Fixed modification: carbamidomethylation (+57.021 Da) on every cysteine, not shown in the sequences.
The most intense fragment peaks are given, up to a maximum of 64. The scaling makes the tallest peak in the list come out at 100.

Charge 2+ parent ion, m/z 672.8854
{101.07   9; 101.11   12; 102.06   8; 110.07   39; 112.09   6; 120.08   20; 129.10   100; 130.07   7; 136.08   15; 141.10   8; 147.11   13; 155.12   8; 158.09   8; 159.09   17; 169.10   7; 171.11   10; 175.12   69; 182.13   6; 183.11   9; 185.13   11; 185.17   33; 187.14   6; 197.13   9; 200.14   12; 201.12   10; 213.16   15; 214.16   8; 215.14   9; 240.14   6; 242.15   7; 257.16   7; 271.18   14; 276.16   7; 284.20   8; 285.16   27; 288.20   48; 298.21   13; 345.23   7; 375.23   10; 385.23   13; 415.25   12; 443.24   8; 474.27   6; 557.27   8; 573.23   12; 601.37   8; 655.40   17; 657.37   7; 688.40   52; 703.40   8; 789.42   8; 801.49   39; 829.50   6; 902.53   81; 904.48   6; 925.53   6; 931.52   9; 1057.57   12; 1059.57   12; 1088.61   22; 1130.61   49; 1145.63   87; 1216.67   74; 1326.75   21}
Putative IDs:
#1 KAGWTISALELR 0.99
Chemical formula: C61H101N17O17 | Theoretical neutral mass: 1343.7561 Da | Backbone bonds with an ion: 9 of 11 | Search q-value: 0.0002 | Protein: Nucleoside diphosphate kinase (ndkA, A0ABY3Z679) | Protein positions: 29-40 | Order not shown by the fragments: A8-E10
Assigned peaks:
  175.12 y1
  288.20 y2
  601.37 y5
  688.40 y6
  801.49 y7
  902.53 y8
  1088.61 y9
  1145.63 y10
  1216.67 y11
  200.14 b2
  257.16 b3
  443.24 b4
  657.37 b6
  1057.57 b10
  158.09 y1-NH3
  271.18 y2-NH3
  182.13 b2-H2O
  183.11 b2-NH3
  240.14 b3-NH3
  101.11 a1
  415.25 a4
  185.13 AL internal
  187.14 TI-CO internal
  197.13 TI-H2O internal
  201.12 IS internal
  215.14 TI internal
  102.06 immonium E
  112.09 immonium R-NH3
  159.09 immonium W

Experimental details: Organism: Streptomyces rimosus subsp. rimosus. The protein sample was treated with trypsin for digestion. Data were collected on Q Exactive HF. The peak lists were processed by MaxQuant, which moves fragments of known charge to their 1+ m/z.